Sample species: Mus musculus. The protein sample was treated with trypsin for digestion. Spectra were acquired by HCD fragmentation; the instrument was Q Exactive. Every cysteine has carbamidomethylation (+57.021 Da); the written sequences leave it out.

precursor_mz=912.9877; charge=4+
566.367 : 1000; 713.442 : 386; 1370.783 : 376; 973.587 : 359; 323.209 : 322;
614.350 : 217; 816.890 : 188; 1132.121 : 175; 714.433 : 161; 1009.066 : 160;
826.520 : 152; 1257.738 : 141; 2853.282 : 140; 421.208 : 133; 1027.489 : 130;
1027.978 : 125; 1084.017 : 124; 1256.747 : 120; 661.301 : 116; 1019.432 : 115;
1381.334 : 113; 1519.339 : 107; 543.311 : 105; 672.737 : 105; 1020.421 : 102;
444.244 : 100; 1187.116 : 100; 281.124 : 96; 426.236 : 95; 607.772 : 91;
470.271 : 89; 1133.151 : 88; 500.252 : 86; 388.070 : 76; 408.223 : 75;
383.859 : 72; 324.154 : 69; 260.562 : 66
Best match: VDKTVAPSTCSKPTCPPPELLGGPSVFIFPPKPK
Est. probability: 0.90
Calculated monoisotopic mass: 3647.9095 Da | Mass error: +3.3 ppm | Cleavages seen: 10 of 33 | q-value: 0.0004 | Order taken from the database: V1-T4, P7-C15, P16-L21, P24-V26, P30-K34
Explained peaks:
mz,ion
323.209,internal PPK
324.154,internal PPE
421.208,internal PPPE
426.236,b4-H2O
444.244,b4
543.311,b5
566.367,y5
614.350,b6
661.301,internal PSTCSK
713.442,y6
816.890,b15^2+
826.520,y7
973.587,y8
1009.066,y19^2+
1256.747,y11
1370.783,y13